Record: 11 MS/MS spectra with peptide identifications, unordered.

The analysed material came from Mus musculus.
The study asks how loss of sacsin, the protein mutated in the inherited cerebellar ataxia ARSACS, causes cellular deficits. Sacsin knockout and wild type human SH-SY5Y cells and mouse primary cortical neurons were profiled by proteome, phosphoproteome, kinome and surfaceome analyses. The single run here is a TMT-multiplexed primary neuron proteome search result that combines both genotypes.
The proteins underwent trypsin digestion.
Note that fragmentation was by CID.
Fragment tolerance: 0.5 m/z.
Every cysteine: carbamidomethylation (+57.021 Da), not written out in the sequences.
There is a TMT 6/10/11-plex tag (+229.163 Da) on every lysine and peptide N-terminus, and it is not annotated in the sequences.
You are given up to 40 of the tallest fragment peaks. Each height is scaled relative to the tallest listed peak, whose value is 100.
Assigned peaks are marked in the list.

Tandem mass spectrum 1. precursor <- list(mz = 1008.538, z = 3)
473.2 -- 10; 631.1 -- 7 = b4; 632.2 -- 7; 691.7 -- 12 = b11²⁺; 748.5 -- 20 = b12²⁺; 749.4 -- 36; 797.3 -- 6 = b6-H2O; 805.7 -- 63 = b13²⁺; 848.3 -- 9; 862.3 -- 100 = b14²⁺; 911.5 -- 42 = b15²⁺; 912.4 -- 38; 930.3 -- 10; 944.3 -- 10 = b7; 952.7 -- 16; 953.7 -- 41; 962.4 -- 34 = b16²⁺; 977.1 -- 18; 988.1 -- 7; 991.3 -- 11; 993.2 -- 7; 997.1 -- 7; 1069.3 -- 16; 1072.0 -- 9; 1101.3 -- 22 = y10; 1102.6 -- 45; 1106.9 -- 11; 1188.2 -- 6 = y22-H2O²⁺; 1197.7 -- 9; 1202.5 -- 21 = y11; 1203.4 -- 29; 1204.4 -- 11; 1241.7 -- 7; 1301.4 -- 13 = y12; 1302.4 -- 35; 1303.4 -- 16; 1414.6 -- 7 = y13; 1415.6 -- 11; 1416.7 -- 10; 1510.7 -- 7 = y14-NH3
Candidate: NSSLPSEQHGDDLIVTPFAQVLASLR
Posterior probability: 0.90
Competing matches: none found
Molecular formula: C130[13C]4H216N35[15N]O43
Backbone bonds with an ion: 8 of 25
Neutral mass: 3022.592 Da

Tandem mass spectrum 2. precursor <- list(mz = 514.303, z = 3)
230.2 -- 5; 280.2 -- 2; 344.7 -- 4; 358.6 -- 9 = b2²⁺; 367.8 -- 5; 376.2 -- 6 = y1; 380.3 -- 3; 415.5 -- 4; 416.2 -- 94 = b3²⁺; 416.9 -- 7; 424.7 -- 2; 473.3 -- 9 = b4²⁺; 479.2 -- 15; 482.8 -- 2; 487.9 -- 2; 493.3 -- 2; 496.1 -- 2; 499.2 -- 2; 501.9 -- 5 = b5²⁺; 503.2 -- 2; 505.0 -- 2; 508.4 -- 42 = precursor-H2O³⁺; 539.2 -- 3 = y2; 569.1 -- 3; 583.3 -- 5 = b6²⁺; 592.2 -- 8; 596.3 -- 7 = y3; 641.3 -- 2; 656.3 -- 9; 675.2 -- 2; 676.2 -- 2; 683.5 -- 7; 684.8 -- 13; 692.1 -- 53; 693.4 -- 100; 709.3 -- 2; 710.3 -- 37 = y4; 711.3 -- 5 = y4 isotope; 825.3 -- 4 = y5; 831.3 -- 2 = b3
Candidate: KEDNGYK
Posterior probability: 0.99
Competing matches: none found
Molecular formula: C60[13C]12H116N13[15N]3O20
Backbone bonds with an ion: 5 of 6
Neutral mass: 1539.887 Da

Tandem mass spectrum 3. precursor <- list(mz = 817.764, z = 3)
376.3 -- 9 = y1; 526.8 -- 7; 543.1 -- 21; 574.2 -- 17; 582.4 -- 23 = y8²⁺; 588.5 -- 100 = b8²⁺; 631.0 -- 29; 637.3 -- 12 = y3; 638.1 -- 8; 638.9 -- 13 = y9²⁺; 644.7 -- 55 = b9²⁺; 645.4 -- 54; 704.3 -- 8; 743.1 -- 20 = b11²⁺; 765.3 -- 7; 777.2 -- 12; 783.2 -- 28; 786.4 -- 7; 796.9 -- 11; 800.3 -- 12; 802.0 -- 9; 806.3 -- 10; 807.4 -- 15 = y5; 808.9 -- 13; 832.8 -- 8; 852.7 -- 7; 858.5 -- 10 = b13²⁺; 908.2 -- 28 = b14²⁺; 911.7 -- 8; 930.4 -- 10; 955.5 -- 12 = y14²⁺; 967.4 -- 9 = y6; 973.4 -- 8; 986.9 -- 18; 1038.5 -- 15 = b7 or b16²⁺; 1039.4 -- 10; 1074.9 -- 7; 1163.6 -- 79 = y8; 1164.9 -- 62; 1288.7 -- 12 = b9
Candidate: VVDMFGCHLPVCAVNFK
Posterior probability: 0.99
Competing matches: none found
Molecular formula: C105[13C]8H177N25[15N]2O27S3
Backbone bonds with an ion: 8 of 16
Neutral mass: 2450.270 Da

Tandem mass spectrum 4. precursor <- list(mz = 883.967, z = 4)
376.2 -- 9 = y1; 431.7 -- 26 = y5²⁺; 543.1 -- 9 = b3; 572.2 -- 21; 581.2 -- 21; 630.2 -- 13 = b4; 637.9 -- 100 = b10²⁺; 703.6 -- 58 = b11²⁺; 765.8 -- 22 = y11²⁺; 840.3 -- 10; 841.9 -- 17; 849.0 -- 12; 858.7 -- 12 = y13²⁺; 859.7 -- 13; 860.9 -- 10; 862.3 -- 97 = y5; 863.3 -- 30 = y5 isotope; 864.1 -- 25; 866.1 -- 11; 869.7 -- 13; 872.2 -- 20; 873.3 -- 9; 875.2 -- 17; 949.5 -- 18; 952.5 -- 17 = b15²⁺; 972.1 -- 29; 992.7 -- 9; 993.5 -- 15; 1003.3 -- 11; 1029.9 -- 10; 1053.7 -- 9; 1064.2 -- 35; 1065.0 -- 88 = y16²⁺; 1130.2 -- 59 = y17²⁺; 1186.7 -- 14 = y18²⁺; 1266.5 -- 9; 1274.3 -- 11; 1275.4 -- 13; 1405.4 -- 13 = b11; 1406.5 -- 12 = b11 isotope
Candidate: TVISPGFTEIMPWQSVPLEESLPTCQK
Posterior probability: 0.90
Competing matches: none found
Molecular formula: C154[13C]8H256N34[15N]2O47S2
Backbone bonds with an ion: 10 of 26
Neutral mass: 3531.839 Da

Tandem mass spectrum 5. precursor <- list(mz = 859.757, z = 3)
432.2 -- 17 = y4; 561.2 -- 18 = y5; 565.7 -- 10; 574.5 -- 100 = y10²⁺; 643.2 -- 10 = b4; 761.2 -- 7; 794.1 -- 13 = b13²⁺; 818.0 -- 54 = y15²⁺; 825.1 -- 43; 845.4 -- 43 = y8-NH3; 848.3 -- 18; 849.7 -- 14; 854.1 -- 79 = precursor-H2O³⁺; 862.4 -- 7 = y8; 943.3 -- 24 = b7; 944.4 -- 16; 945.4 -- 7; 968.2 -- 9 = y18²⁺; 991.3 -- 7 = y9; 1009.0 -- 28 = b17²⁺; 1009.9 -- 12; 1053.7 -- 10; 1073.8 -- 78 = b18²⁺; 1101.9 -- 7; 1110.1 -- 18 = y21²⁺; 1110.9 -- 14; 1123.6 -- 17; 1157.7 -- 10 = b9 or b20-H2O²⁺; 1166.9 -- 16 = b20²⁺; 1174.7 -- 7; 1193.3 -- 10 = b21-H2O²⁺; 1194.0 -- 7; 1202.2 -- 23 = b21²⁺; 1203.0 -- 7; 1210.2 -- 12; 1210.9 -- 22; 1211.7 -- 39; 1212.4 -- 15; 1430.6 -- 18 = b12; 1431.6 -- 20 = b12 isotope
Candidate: ENGINGELTSADRETAEEVSAR
Posterior probability: 0.99
Competing matches: none found
Molecular formula: C101[13C]4H174N31[15N]O43
Backbone bonds with an ion: 10 of 21
Neutral mass: 2576.249 Da

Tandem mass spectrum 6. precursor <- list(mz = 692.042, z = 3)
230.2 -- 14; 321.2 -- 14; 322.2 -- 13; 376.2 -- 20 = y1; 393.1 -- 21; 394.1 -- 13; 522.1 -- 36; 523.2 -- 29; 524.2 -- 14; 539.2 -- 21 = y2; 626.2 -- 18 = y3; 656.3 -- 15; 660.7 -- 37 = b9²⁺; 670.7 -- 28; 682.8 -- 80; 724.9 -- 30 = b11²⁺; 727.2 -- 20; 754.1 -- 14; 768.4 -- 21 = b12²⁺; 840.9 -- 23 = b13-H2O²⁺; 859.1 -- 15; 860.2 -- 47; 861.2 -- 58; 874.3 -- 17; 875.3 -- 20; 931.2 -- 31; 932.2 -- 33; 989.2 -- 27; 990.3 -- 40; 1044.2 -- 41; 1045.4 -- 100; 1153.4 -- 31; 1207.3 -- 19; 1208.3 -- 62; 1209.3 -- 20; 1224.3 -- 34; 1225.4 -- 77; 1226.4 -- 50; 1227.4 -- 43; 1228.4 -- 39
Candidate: DEYITIENLGASYK
Posterior probability: 0.90
Competing matches: none found
Molecular formula: C88[13C]8H150N18[15N]2O30
Backbone bonds with an ion: 4 of 13
Neutral mass: 2073.104 Da

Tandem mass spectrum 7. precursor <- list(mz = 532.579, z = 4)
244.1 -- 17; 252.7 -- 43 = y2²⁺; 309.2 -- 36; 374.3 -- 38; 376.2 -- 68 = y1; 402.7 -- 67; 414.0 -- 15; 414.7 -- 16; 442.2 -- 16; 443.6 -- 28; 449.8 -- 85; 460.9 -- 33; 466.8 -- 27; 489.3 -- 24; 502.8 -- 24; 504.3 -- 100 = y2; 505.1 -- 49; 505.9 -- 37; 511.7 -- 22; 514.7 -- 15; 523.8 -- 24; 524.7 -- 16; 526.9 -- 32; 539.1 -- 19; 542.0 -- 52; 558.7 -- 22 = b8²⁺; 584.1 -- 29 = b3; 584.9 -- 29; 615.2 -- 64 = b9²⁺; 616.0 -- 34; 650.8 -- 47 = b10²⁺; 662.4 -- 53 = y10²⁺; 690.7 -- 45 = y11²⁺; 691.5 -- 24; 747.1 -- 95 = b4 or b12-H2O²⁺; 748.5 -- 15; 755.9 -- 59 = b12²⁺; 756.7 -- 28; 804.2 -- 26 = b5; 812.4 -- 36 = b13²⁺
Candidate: LQLYGPTNIAPIIQK
Posterior probability: 0.99
Competing matches: none found
Molecular formula: C94[13C]8H169N21[15N]2O25
Backbone bonds with an ion: 9 of 14
Neutral mass: 2126.287 Da

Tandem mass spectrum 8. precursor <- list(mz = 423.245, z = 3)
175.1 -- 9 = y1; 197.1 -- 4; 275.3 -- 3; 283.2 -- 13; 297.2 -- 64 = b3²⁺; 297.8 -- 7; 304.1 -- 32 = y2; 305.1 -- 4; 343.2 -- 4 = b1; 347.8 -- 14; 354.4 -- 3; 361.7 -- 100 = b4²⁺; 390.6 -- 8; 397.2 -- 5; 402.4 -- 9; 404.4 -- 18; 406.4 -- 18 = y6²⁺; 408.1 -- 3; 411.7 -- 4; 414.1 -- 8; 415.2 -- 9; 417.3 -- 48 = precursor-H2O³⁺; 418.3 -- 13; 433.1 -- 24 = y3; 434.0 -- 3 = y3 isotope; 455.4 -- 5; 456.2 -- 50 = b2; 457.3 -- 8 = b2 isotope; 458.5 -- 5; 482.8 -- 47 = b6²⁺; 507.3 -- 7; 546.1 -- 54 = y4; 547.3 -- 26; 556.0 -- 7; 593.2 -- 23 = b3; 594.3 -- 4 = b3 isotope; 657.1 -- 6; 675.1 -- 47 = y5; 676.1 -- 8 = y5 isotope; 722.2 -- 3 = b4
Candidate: LLHELEER
Posterior probability: 0.95
Competing matches: none found
Molecular formula: C53[13C]4H95N14[15N]O17
Backbone bonds with an ion: 7 of 7
Neutral mass: 1266.713 Da

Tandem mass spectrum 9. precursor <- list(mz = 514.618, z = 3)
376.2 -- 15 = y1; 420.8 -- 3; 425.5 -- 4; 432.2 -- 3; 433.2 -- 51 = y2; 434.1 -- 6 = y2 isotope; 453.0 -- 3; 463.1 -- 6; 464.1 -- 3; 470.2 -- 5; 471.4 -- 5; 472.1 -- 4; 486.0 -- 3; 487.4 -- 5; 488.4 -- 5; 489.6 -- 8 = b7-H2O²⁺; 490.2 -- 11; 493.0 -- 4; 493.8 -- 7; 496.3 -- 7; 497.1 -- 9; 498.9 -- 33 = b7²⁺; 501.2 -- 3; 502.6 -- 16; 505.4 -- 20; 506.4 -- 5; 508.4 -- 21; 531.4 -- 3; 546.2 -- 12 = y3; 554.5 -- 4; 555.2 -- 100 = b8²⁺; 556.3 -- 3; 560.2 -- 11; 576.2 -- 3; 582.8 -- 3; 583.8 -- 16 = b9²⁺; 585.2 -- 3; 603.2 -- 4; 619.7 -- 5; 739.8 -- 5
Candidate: GDQMSTFLGK
Posterior probability: 0.90
Competing matches: none found
Molecular formula: C62[13C]8H114N14[15N]2O20S
Backbone bonds with an ion: 3 of 9
Neutral mass: 1540.832 Da

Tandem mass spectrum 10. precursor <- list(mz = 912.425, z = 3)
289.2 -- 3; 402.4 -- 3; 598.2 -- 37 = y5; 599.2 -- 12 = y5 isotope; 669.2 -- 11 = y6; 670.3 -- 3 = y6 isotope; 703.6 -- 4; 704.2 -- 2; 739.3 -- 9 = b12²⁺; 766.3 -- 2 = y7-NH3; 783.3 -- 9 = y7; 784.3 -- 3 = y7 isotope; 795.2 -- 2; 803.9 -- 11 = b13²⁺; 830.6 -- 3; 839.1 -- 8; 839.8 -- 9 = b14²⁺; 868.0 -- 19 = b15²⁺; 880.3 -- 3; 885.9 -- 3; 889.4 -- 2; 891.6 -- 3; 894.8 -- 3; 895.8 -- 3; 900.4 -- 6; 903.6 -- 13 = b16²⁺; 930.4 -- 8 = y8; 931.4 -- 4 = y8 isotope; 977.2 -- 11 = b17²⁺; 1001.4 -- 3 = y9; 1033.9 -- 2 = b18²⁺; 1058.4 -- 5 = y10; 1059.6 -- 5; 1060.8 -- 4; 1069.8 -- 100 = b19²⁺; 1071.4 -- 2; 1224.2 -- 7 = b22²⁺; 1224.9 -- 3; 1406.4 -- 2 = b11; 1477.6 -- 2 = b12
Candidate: SDSENGEEEEAAEAGAFNAPVINR
Posterior probability: 0.90
Competing matches: none found
Molecular formula: C110[13C]4H176N31[15N]O46
Backbone bonds with an ion: 10 of 23
Neutral mass: 2734.253 Da

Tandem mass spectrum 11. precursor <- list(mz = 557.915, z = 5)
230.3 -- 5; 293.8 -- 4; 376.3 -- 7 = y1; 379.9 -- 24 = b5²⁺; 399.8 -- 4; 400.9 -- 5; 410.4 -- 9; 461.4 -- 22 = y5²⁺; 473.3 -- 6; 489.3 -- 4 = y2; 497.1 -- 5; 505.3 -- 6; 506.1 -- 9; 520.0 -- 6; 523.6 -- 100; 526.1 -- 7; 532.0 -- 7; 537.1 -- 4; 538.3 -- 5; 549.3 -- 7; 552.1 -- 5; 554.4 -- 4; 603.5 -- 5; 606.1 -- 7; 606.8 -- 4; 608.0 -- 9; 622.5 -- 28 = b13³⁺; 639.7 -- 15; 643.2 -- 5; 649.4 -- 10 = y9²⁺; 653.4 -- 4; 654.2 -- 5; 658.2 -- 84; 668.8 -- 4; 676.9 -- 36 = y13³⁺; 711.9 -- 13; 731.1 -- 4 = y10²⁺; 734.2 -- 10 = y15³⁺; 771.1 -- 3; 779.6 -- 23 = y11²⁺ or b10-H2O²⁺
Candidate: RAEGDIKPYSSSDREFLK
Posterior probability: 0.98
Competing matches: none found
Molecular formula: C115[13C]12H204N29[15N]3O37
Backbone bonds with an ion: 7 of 17
Neutral mass: 2784.539 Da